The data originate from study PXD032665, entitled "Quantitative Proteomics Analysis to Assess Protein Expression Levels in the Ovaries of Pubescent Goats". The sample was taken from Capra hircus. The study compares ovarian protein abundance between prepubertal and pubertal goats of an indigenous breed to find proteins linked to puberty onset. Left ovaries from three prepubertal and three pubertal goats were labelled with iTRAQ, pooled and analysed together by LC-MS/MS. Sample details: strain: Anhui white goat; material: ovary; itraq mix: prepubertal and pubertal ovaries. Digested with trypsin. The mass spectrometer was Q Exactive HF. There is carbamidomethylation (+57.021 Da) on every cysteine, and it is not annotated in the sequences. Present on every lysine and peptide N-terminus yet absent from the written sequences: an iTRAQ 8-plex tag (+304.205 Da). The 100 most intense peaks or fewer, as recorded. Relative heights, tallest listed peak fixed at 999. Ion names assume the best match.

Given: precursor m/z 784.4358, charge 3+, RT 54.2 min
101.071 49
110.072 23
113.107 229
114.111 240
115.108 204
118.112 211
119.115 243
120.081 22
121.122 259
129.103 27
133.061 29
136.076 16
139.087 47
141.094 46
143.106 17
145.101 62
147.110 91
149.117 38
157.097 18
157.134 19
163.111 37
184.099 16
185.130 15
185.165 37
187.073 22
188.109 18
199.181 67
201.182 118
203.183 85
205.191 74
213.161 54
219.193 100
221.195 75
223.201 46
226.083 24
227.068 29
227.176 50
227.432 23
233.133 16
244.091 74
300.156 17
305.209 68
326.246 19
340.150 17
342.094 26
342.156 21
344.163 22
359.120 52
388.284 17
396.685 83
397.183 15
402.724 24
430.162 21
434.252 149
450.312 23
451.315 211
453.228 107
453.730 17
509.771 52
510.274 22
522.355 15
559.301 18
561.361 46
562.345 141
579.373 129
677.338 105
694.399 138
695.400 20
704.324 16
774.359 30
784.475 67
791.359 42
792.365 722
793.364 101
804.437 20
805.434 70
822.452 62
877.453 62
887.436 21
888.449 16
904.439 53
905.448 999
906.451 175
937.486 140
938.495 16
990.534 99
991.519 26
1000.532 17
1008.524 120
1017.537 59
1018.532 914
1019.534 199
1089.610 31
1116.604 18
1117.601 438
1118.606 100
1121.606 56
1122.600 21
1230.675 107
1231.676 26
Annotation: 451.32: y1, 579.37: y2, 694.40: y3, 822.45: y4, 937.49: y5, 1008.52: y6, 1121.61: y7, 434.25: b1, 677.34: b3, 792.37: b4, 905.45: b5, 1018.53: b6, 1117.60: b7, 1230.68: b8, 561.36: y2-H2O, 562.35: y2-NH3, 805.43: y4-NH3, 402.72: y4-H2O^2, 774.36: b4-H2O, 887.44: b5-H2O, 1000.53: b6-H2O, 877.45: a5, 990.53: a6, 1089.61: a7, 185.17: internal-LV-CO, 187.07: internal-AD, 199.18: internal-LL-CO, 213.16: internal-LV, 227.18: internal-LL, 244.09: internal-QD, 300.16: internal-LAD, 359.12: internal-QDD, 101.07: Q immonium, 305.21: tag ion, 113.11: reporter, 114.11: reporter, 115.11: reporter, 118.11: reporter, 119.12: reporter, 121.12: reporter, 695.40: y3+i, 793.36: b4+i, 906.45: b5+i, 938.50: y5+i, 1019.53: b6+i, 1118.61: b7+i, 1122.60: y7+i, 1231.68: b8+i
Candidates, best first:
* EQDDLLVLLADQDQK (confident)
Modified residues: only the fixed ones
Chemical formula: C88[13C]14H171N25[15N]2O35
Calculated mass: 2350.2841 Da
Error: +0.6 ppm
Intensity explained: 79%
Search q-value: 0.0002
Measured neutral mass: 2350.286 Da
Order taken from the database: Q2-D3